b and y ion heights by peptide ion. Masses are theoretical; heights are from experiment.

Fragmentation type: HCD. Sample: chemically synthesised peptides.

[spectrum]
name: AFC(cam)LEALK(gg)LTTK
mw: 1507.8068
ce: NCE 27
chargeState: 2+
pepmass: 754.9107
m/e	norm. int.	annotation
147.113	90	y1
219.113	140	b2
248.160	140	y2
349.208	240	y3
379.143	679	b3
462.292	290	y4
492.228	120	b4
565.843	40	y9++
621.270	150	b5
645.858	789	y10++
692.307	190	b6
704.430	500	y5
719.392	170	y11++
805.391	160	b7
817.514	480	y6
888.551	779	y7
1017.594	999	y8
1047.529	70	b8
1130.678	659	y9
1160.613	80	b9
1261.661	60	b10
1290.709	310	y10

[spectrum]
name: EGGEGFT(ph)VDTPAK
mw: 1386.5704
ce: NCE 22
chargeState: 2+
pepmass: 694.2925
m/e	norm. int.	annotation
147.113	190	y1
187.071	240	b2
244.093	170	b3
315.203	999	y3
373.135	260	b4
416.250	589	y4
508.228	110	y9++
531.277	779	y5
572.750	130	y10++
577.225	210	b6
601.260	240	y11++
630.346	220	y6
811.360	809	y7
857.308	100	b8
958.428	240	y8
972.335	170	b9
1015.450	809	y9
1073.382	190	b10

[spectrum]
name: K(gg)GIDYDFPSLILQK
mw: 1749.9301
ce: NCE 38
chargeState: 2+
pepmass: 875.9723
m/e	norm. int.	annotation
147.113	839	y1
275.171	999	y2
300.167	579	b2
388.255	969	y3
413.251	819	b3
501.340	300	y4
528.278	370	b4
798.508	579	y7
806.368	210	b6
945.577	360	y8
953.436	619	b7
1137.521	220	b9
1223.667	240	y10
1250.605	240	b10

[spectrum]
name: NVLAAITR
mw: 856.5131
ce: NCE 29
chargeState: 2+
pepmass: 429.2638
m/e	norm. int.	annotation
175.119	40	y1
214.119	260	b2
276.167	20	y2
327.203	70	b3
389.251	50	y3
460.288	160	y4
531.325	450	y5
644.409	999	y6
743.477	10	y7

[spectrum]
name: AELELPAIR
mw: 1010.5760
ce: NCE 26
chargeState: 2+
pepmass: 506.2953
m/e	norm. int.	annotation
175.119	40	y1
201.087	719	b2
228.650	30	y4++
285.192	70	y5++
314.171	190	b3
359.240	20	y3
406.255	130	y7++
443.214	190	b4
456.293	999	y4
470.777	10	y8++
556.298	40	b5
569.377	579	y5
698.420	659	y6
724.388	10	b7
811.504	749	y7
940.546	10	y8

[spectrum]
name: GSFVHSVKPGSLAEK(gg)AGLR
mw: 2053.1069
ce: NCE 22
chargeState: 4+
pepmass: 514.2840
m/e	norm. int.	annotation
145.061	90	b2
175.119	100	y1
208.634	40	y4++
288.203	40	y2
292.129	60	b3
329.703	360	y5++
345.224	759	y3
394.225	180	y6++
404.895	190	y11+++
416.262	999	y4
421.730	50	b8++
429.743	110	y7++
509.626	60	y14+++
542.283	60	b11++
546.958	709	b15+++
555.313	400	y15+++
570.637	609	b16+++
588.336	250	y16+++
598.825	270	b12++
606.838	360	y11++
615.289	60	b6
627.339	100	b18+++
634.343	360	b13++
637.358	500	y17+++
658.399	130	y5
698.865	490	b14++
714.357	180	b7
763.936	80	y14++
787.442	100	y6
842.452	80	b8

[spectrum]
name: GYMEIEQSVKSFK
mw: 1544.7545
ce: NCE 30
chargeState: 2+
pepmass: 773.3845
m/e	norm. int.	annotation
147.113	180	y1
221.092	490	b2
294.181	130	y2
352.133	390	b3
381.213	380	y3
476.759	30	y8++
481.175	460	b4
509.308	310	y4
533.301	140	y9++
594.259	90	b5
597.822	160	y10++
608.377	120	y5
663.342	519	y11++
695.409	340	y6
723.302	50	b6
744.874	60	y12++
823.467	370	y7
851.360	30	b7
938.392	30	b8
952.510	999	y8
1037.461	20	b9
1065.594	679	y9
1194.636	450	y10
1252.588	50	b11
1325.677	170	y11
1399.656	30	b12

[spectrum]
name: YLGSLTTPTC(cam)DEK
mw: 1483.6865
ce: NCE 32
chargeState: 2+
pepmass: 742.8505
m/e	norm. int.	annotation
147.113	30	y1
276.155	70	y2
277.155	420	b2
334.176	130	b3
375.160	10	y6++
391.182	50	y3
421.208	90	b4
534.292	10	b5
551.213	140	y4
652.261	60	y5
749.313	999	y6
850.361	330	y7
951.409	430	y8
1064.493	150	y9
1151.525	80	y10
1208.546	470	y11
1209.546	210	b11
1321.630	30	y12

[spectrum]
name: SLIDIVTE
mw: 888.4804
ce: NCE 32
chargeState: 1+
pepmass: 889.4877
m/e	norm. int.	annotation
148.060	10	y1
201.123	500	b2
249.108	110	y2
314.207	190	b3
348.177	30	y3
429.234	999	b4
542.318	280	b5
641.387	50	b6

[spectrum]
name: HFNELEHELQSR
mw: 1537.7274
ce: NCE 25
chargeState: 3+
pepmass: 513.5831
m/e	norm. int.	annotation
285.135	278	b2
385.201	721	y6++
390.210	166	y3
449.723	55	y7++
454.206	500	b7++
503.294	500	y4
506.265	166	y8++
518.728	666	b8++
528.220	222	b4
575.270	111	b9++
627.807	666	y10++
632.336	555	y5
641.304	111	b5
701.341	999	y11++
769.395	222	y6
770.347	333	b6
898.438	55	y7

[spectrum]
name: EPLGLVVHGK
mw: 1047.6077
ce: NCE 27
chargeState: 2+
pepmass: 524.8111
m/e	norm. int.	annotation
147.113	20	y1
204.134	300	y2
227.103	50	b2
326.711	40	y6++
340.187	20	b3
341.193	440	y3
355.221	200	y7++
411.763	460	y8++
440.262	519	y4
460.290	250	y9++
539.330	999	y5
609.361	20	b6
652.414	250	y6
709.436	819	y7
822.520	340	y8
845.488	20	b8
902.509	40	b9

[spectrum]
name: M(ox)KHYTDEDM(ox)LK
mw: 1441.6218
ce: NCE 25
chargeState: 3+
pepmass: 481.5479
m/e	norm. int.	annotation
147.113	310	y1
207.102	110	b3++
260.197	90	y2
276.138	140	b2
288.634	300	b4++
326.155	30	y5++
339.157	739	b5++
383.668	70	y6++
396.671	749	b6++
407.232	280	y3
413.197	569	b3
434.192	200	y7++
461.192	200	b7++
515.724	300	y8++
518.706	450	b8++
522.259	519	y4
576.260	190	b4
584.253	260	y9++
592.223	300	b9++
648.300	170	y10++
648.765	110	b10++
651.302	669	y5
677.308	50	b5
766.329	999	y6
792.334	30	b6
867.376	460	y7
1030.440	60	y8
1036.404	20	b8

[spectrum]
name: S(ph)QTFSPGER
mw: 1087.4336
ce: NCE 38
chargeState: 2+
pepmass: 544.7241
m/e	norm. int.	annotation
175.119	220	y1
229.622	70	y4++
296.064	50	b2
304.162	10	y2
361.183	70	y3
397.112	20	b3
458.236	769	y4
545.268	999	y5
692.336	390	y6
793.384	200	y7

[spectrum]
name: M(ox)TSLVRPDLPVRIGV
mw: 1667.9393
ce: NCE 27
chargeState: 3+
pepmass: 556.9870
m/e	norm. int.	annotation
249.090	190	b2
320.711	200	y6++
336.122	20	b3
352.692	10	b6++
458.731	20	b8++
483.293	20	y9++
515.273	30	b9++
543.361	30	y5
561.343	140	y10++
610.877	310	y11++
640.414	200	y6
667.419	290	y12++
710.935	999	y13++
753.498	60	y7
761.459	230	y14++
965.578	30	y9